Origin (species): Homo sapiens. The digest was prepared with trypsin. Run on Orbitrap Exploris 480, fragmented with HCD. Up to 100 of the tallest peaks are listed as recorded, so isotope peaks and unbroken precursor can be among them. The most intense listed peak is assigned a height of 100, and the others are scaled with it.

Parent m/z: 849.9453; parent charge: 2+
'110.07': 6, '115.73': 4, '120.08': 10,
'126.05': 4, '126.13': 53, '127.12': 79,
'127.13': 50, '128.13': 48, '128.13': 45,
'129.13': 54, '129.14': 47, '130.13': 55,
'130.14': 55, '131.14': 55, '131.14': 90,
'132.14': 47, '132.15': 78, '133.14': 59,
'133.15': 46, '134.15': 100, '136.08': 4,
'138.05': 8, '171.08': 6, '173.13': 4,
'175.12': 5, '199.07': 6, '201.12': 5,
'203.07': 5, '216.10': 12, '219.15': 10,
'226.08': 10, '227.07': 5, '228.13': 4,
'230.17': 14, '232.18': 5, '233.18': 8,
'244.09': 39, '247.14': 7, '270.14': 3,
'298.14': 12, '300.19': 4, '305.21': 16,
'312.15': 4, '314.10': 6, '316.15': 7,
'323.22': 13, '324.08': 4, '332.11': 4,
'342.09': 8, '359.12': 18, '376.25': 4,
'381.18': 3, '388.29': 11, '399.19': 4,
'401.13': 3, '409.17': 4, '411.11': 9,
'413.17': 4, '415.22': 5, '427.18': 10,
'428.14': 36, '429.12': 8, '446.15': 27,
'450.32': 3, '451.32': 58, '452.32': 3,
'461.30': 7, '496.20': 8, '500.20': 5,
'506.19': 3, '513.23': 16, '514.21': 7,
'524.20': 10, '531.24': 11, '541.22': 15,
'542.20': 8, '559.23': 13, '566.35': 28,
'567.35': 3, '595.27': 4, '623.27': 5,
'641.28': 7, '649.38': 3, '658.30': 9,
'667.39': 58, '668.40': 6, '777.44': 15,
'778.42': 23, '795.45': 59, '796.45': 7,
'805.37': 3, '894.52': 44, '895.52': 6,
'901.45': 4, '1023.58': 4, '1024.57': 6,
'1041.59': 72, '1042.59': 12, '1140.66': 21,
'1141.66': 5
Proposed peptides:
- NEDSLVFVQTDK[TMTpro] | 0.99
Mods: a TMTpro tag on K12; Monoisotopic mass: 1697.8797 Da; Mass error: -2.1 ppm; Matched intensity: 88%; Bonds covered: 10 of 11; From protein: Alpha-2-macroglobulin (A2M, P01023)
Marked peaks: 451.32 [y1], 566.35 [y2], 667.39 [y3], 795.45 [y4], 894.52 [y5], 1041.59 [y6], 1140.66 [y7], 244.09 [b2], 359.12 [b3], 446.15 [b4], 559.23 [b5], 658.30 [b6], 805.37 [b7], 649.38 [y3-H2O], 777.44 [y4-H2O], 778.42 [y4-NH3], 1023.58 [y6-H2O], 226.08 [b2-H2O], 227.07 [b2-NH3], 342.09 [b3-NH3], 428.14 [b4-H2O], 429.12 [b4-NH3], 541.22 [b5-H2O], 542.20 [b5-NH3], 641.28 [b6-NH3], 216.10 [a2], 531.24 [a5], 173.13 [int. SL-CO], 201.12 [int. SL], 203.07 [int. DS], 219.15 [int. VF-CO], 228.13 [int. VQ], 247.14 [int. VF], 298.14 [int. DSL-H2O], 300.19 [int. SLV], 314.10 [int. EDS-H2O], 316.15 [int. DSL], 332.11 [int. EDS], 415.22 [int. DSLV], 120.08 [imm. F], 305.21 [intact tag], 126.13 [reporter], 127.12 [reporter], 127.13 [reporter], 128.13 [reporter], 128.13 [reporter], 129.13 [reporter], 129.14 [reporter], 130.13 [reporter], 130.14 [reporter], 131.14 [reporter], 131.14 [reporter], 132.14 [reporter], 132.15 [reporter], 133.14 [reporter], 133.15 [reporter], 134.15 [reporter], 452.32 [y1 M+1], 567.35 [y2 M+1], 668.40 [y3 M+1], 796.45 [y4 M+1], 895.52 [y5 M+1], 1042.59 [y6 M+1], 1141.66 [y7 M+1]